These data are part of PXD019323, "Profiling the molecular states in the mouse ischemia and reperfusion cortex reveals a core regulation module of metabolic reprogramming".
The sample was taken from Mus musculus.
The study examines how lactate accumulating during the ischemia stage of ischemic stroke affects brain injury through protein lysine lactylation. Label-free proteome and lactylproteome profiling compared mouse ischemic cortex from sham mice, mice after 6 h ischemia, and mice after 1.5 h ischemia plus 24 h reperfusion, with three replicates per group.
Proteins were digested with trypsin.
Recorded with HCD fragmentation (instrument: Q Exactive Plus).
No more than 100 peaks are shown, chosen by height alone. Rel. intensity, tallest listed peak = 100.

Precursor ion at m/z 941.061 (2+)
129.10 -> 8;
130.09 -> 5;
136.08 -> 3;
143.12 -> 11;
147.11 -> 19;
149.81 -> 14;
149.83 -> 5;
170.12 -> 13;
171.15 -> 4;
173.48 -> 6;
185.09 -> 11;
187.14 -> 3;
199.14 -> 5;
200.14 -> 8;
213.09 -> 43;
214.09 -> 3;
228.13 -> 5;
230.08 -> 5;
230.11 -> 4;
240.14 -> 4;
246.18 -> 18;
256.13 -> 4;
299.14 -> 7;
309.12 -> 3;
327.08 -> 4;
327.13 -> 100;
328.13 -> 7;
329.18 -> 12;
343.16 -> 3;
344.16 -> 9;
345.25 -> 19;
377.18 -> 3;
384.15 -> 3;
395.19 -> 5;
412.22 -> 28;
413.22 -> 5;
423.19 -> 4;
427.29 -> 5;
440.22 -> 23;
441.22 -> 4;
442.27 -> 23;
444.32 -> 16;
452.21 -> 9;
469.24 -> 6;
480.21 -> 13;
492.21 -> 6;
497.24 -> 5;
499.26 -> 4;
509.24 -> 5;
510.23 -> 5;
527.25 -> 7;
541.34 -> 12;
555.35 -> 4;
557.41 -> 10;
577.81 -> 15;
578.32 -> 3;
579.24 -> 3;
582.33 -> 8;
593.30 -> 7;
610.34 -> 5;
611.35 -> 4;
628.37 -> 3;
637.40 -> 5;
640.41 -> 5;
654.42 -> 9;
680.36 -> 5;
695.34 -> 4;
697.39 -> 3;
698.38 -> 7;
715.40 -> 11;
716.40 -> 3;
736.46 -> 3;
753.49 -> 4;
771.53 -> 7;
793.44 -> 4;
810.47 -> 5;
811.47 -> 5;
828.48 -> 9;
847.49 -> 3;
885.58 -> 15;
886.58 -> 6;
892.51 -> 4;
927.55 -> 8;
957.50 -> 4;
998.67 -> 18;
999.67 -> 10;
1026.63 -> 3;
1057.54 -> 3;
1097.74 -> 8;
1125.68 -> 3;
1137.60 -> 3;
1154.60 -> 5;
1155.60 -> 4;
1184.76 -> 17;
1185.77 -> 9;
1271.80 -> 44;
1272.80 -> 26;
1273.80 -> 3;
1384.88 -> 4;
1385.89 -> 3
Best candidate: GLPDNISSVLNK[hydroxyisobutyryl]LVVVK
Conf.: good
Mods: hydroxyisobutyrylation on K12
Elemental formula: C85H149N21O26
Calculated monoisotopic mass: 1880.0983 Da
Explained intensity: 55%
Bond coverage: 12 of 16
Protein match: UTP--glucose-1-phosphate uridylyltransferase (Ugp2, Q91ZJ5)
Residues: 96-112
Taxon: Mus musculus
Fragment annotation: 129.10 (y1-18), 130.09 (y1-17), 143.12 (a2), 147.11 (y1), 246.18 (y2), 327.13 (int PDN), 328.13 (int PDN iso1), 343.16 (int DNI), 345.25 (y3), 427.29 (y4-17), 440.22 (int LPDN), 441.22 (int LPDN iso1), 442.27 (int LNK[hydroxyisobutyryl]), 444.32 (y4), 469.24 (a5), 480.21 (b5-17), 497.24 (b5), 527.25 (int PDNIS), 541.34 (int VLNK[hydroxyisobutyryl]), 555.35 (int LNK[hydroxyisobutyryl]L), 557.41 (y5), 593.30 (b6-17), 771.53 (y6), 847.49 (y15-17^2), 885.58 (y7), 886.58 (y7 iso1), 998.67 (y8), 999.67 (y8 iso1), 1097.74 (y9), 1184.76 (y10), 1185.77 (y10 iso1), 1271.80 (y11), 1272.80 (y11 iso1), 1273.80 (y11 iso2), 1384.88 (y12), 1385.89 (y12 iso1)